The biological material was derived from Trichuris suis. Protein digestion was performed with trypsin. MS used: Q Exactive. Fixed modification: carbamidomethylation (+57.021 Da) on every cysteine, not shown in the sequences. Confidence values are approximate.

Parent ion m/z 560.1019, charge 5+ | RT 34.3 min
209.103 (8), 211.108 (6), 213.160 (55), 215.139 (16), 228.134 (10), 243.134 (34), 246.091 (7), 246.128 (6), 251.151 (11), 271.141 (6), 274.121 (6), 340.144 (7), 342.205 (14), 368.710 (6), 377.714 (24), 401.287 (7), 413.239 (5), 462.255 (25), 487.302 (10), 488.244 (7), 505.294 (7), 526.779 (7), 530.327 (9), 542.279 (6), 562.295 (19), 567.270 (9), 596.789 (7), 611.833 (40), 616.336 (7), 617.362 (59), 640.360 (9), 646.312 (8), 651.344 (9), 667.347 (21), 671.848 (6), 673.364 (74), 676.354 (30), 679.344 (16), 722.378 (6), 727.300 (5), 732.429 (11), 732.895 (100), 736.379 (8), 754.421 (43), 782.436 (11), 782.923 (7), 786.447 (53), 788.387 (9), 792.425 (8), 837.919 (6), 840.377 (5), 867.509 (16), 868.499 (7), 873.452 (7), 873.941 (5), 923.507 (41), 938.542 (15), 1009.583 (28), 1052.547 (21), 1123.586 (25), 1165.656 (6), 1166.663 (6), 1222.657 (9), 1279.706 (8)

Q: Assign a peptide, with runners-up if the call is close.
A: INMAHLCIVGSHAINGVAALHSEILR
Confidence in the match: 99%

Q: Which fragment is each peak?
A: 211.108 (b(2)-17) | 228.134 (b(2)) | 271.141 (internal NGV) | 340.144 (internal MAH) | 368.710 (y(6)-18^2+) | 377.714 (y(6)^2+) | 401.287 (y(3)) | 505.294 (y(9)^2+) | 526.779 (b(9)^2+) | 530.327 (y(4)) | 567.270 (b(5)) | 617.362 (y(5)) | 640.360 (y(12)^2+) | 732.429 (y(14)^2+) | 754.421 (y(6)) | 792.425 (y(15)-17^2+) | 840.377 (b(7)) | 867.509 (y(7)) | 938.542 (y(8)) | 1009.583 (y(9)) | 1052.547 (b(9)) | 1165.656 (y(11)) | 1166.663 (y(11) isotope) | 1279.706 (y(12))